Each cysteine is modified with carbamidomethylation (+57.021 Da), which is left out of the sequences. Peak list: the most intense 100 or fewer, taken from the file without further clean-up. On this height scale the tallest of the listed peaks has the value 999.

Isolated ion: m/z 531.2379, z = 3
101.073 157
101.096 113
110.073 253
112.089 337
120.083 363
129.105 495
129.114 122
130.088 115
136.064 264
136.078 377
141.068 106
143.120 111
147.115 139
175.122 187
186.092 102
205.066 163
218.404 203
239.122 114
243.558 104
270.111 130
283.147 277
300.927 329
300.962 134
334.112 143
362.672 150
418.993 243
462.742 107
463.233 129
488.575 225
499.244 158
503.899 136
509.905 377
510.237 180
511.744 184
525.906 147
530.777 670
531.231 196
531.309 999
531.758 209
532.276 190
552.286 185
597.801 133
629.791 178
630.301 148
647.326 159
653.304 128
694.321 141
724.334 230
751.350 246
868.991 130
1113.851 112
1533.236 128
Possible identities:
* M[+15.9949]GEGNYSLAGHHM[+15.9949]R, 0.90
Molecular formula: C64H98N22O22S2
Calculated mass: 1590.6667 Da
Cleavages seen: 5 of 13
Measured neutral mass: 1590.692 Da
Order taken from the database: M1-G2, G4-L8, G10-M13
Fragment ions:
* 175.12 = y1
* 653.30 = y5
* 724.33 = y6
* 362.67 = y6++
* 629.79 = y11++
* 694.32 = y12++
* 205.07 = b2
* 334.11 = b3
* 532.28 = y4-CH4SO
* 597.80 = y11-CH4SO++
* 141.07 = b2-CH4SO
* 270.11 = b3-CH4SO
* 509.91 = precursor-CH4SO+++
* 531.23 = precursor+++
* 110.07 = imm. H
* 112.09 = imm. R-NH3
* 129.11 = imm. R
* 136.08 = imm. Y
* 510.24 = precursor-CH4SO+++ isotope

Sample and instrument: Conditions of this sample: material: bacterial cells; medium: meat simulation medium; time: exponential growth phase. For digestion, trypsin was used. MS2 spectra: HCD, acquired on Q Exactive HF-X.